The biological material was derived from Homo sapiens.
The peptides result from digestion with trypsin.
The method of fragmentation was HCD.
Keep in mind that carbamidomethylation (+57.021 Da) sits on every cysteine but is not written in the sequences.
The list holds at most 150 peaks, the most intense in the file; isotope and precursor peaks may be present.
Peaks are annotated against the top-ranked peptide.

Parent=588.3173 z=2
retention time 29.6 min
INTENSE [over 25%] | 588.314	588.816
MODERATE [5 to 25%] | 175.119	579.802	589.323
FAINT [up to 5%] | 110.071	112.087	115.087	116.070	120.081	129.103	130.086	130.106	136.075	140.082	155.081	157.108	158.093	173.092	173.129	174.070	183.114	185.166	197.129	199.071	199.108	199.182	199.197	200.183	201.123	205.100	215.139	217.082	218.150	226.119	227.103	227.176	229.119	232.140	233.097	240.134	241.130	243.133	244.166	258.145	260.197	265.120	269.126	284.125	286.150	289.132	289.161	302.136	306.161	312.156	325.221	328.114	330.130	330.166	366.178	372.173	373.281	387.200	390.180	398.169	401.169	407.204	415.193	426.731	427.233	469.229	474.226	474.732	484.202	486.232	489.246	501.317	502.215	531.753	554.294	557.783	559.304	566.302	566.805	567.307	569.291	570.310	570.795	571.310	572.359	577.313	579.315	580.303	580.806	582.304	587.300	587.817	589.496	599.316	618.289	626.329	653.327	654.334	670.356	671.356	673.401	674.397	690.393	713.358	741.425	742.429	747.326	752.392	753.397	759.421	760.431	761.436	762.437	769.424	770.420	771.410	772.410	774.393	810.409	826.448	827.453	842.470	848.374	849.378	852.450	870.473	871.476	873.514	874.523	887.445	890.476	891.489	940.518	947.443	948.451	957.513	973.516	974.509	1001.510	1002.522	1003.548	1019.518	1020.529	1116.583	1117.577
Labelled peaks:
112.087  imm(R-NH3)
157.108  y1-H2O
158.093  y1-NH3
173.129  internal VT-CO
175.119  y1
183.114  internal VT-H2O
201.123  internal VT
205.100  internal TM-CO
233.097  internal TM
269.126  b2-NH3
286.150  b2
289.132  y2-NH3
289.161  y5 2+
306.161  y2
330.130  internal EEA
387.200  a3
390.180  y3-NH3
398.169  b3-NH3
407.204  y3
415.193  b3
426.731  b8-H2O 2+
427.233  b8-H2O 2+ M+1
486.232  b4
489.246  y4-NH3
559.304  y5-H2O
577.313  y5
579.315  parent-H2O 2+
579.802  parent-NH3 2+
580.303  parent-NH3 2+ M+1
580.806  parent-NH3 2+ M+2
588.314  parent 2+
588.816  parent 2+ M+1
589.323  parent 2+ M+2
599.316  b5
653.327  b6-NH3
654.334  b6-NH3 M+1
670.356  b6
671.356  b6 M+1
690.393  y6
741.425  a7
742.429  a7 M+1
752.392  b7-NH3
753.397  b7-NH3 M+1
761.436  y7
762.437  y7 M+1
769.424  b7
770.420  b7 M+1
842.470  a8
852.450  b8-H2O
870.473  b8
871.476  b8 M+1
890.476  y8
973.516  a9
1001.510  b9
1002.522  b9 M+1
1019.518  y9
1020.529  y9 M+1
Candidate: REEAIAVTMR
Confidence in the match: 99%
Modifications: none
Chemical formula: C48H86N16O16S
Calculated mass: 1174.6128 Da
Explained intensity: 81%
Species: Homo sapiens
Stretches of unproven order: none